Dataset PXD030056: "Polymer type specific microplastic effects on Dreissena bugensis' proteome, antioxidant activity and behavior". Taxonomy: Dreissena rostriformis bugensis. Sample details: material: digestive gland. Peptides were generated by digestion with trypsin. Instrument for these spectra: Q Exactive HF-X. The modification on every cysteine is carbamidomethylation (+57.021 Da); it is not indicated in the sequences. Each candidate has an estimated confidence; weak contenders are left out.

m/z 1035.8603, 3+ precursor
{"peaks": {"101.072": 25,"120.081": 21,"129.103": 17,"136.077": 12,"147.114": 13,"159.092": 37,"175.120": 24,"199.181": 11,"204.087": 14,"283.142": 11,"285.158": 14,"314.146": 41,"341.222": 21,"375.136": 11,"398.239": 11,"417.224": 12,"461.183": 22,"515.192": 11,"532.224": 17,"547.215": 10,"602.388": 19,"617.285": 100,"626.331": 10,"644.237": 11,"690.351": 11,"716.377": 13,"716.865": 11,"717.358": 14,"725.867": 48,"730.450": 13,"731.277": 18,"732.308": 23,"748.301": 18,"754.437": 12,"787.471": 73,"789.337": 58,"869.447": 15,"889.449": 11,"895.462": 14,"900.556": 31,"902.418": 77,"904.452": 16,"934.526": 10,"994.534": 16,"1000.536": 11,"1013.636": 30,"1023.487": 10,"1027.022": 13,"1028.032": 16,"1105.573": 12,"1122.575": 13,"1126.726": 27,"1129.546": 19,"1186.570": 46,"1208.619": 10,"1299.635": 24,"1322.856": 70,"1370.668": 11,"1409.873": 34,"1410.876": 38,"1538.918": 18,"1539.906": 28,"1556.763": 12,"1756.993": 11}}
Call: LLNSPQQNVQEQAVWALGNIIGDGPQCR, probability 99%
Modified residues: only the fixed ones
Chemical formula: C133H213N41O43S
Theoretical neutral mass: 3104.5462 Da
Bonds covered: 14 of 27
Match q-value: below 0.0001
Protein: Importin subunit alpha (DPMN_134767, A0A9D4FXX3)
Precursor neutral mass: 3104.559 Da
Fragment assignments: 175.12 y1 +R; 617.29 y5; 732.31 y6 +D; 789.34 y7 +G; 902.42 y8 +I; 1129.55 y10 +NI; 1186.57 y11 +G; 1299.64 y12 +L; 1370.67 y13 +A; 1556.76 y14 +W; 341.22 b3 +LLN; 895.46 b8; 994.53 b9 +V; 1122.58 b10 +Q; 1105.57 b10-17; 199.18 a2; 283.14 internal-GPQ; 285.16 internal-LGN; 398.24 internal-LGNI; 101.07 Imm-Q; 159.09 Imm-W